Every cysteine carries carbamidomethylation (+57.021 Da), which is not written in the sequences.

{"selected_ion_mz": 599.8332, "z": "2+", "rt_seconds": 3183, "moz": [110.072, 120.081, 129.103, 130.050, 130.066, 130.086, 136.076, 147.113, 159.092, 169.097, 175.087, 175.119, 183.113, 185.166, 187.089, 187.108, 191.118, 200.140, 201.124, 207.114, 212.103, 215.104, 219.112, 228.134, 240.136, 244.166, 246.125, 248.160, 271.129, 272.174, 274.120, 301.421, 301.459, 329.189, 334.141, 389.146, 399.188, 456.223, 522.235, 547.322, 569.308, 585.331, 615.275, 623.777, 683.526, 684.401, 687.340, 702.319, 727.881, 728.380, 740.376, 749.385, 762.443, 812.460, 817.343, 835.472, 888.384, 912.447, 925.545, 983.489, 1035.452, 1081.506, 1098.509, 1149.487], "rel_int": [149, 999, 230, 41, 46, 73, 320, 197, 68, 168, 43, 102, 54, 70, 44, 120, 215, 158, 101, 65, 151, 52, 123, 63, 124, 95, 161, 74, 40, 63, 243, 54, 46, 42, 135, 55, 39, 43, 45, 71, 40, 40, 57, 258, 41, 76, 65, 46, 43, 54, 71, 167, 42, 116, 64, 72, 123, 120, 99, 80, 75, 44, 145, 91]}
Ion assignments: y1 +K (147.113) | y2 +P (244.166) | y6 (585.331) | y7 +V (684.401) | y8 +Q (812.460) | y9 +I (925.545) | b2 +SW (274.120) | b6 (728.380) | y1-H2O (129.103) | y1-NH3 (130.086) | a2 (246.125) | imm W (159.092)
Proposed peptide: SWIQVNVGAPK
Conf.: high
Modified residues: none | Calculated mass: 1197.6506 Da | Error: +1.0 ppm | Explained intensity: 21% | Bonds covered: 7 of 10 | Source protein: C-type mannose receptor 2 isoform X1 (LOC100537272, A0AC58IBQ2) | Location: 884-894 | Protein's organism: Danio rerio | Residues the ladder does not order: S1-W2, V7-A9

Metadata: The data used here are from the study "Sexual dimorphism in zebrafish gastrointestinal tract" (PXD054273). The sample was sourced from Danio rerio. Sample details: material: gastrointestinal tract. Cleaved with trypsin. How were the spectra acquired? On Q Exactive HF, using HCD.